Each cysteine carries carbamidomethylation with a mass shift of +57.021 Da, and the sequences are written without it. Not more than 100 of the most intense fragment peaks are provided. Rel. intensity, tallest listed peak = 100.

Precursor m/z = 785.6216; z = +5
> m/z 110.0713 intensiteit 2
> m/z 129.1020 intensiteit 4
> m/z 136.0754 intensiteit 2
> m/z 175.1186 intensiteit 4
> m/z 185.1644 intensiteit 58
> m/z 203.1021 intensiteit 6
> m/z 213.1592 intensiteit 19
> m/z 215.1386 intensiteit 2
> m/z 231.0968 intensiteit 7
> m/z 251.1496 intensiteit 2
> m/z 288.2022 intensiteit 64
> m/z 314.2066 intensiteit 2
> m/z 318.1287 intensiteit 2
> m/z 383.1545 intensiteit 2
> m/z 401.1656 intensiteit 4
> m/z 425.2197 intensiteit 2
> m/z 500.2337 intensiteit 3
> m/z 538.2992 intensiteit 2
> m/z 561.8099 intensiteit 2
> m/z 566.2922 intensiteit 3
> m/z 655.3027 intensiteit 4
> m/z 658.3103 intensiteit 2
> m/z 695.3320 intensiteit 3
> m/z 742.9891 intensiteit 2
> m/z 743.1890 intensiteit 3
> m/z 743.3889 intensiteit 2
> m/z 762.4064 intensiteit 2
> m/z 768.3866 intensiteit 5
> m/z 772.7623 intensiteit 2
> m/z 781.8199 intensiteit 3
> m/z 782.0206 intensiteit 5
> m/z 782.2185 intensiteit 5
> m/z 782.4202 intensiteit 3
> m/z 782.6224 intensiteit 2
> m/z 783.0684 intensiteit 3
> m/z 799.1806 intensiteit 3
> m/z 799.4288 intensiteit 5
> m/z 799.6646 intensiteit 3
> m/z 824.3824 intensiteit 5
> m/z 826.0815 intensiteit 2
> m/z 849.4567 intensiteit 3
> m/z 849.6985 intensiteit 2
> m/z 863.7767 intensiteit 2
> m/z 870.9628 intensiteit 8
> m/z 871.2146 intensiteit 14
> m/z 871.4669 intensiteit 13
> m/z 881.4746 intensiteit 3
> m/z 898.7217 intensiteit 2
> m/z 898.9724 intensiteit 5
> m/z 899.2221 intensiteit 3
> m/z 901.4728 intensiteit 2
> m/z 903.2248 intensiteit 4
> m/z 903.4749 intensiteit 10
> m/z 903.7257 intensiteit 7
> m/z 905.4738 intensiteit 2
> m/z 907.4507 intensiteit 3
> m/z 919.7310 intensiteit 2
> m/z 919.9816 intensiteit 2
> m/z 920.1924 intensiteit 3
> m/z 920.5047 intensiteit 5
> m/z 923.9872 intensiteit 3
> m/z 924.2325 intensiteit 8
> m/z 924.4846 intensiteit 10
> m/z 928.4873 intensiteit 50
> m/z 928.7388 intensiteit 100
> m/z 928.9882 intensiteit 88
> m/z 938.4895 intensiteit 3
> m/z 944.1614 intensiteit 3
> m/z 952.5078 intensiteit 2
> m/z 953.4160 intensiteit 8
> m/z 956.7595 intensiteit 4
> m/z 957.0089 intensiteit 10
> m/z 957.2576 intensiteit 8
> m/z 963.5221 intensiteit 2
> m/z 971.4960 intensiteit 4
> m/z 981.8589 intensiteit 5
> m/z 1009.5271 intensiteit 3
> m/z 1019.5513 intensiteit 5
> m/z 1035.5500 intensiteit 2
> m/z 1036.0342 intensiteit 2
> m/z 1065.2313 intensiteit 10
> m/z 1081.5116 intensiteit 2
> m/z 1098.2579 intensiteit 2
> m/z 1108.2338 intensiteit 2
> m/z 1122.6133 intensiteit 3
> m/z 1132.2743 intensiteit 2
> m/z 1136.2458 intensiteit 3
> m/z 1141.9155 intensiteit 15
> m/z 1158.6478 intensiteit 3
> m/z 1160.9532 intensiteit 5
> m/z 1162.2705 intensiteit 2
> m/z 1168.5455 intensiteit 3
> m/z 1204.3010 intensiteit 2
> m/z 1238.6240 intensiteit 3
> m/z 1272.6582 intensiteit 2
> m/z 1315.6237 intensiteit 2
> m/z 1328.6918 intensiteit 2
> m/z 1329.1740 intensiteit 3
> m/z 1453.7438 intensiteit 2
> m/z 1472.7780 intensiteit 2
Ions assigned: 175.1186: y1 | 288.2022: y2 | 566.2922: y4 | 695.3320: y5 | 824.3824: y6 | 953.4160: y7 | 1081.5116: y8 | 1168.5455: y9 | 1315.6237: y10 | 658.3103: y10^2 | 907.4507: y14^2 | 971.4960: y15^2 | 1035.5500: y16^2 | 783.0684: y18^3 | 1238.6240: y19^2 | 826.0815: y19^3 | 863.7767: y20^3 | 901.4728: y21^3 | 944.1614: y22^3 | 981.8589: y23^3 | 1019.5513: y24^3 | 1065.2313: y25^3 | 1098.2579: y26^3 | 1160.9532: y28^3 | 742.9891: y30^5 | 213.1592: b2 | 314.2066: b3 | 185.1644: a2 | 781.8199: parent-H2O^5 | 782.0206: parent-NH3^5 | 318.1287: internal-TES | 110.0713: imm(H) | 136.0754: imm(Y) | 743.1890: y30^5 iso1 | 743.3889: y30^5 iso2 | 782.2185: parent-NH3^5 iso1 | 782.4202: parent-NH3^5 iso2 | 782.6224: parent-NH3^5 iso3
Putative peptide: VITESTVHLIQLLENYKKKLQEFSKEEEYDIR via the M+1 peak
Confidence in the match: 0.90
Intensity explained: 34%
Observed mass: 3923.072 Da (M+1 peak)
Residues whose order the peaks leave open: V1-I2, S5-T6, N15-Y16, K19-E22, Y29-D30

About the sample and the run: Derived from Homo sapiens. Proteolysis was carried out with trypsin. Fragmented by HCD.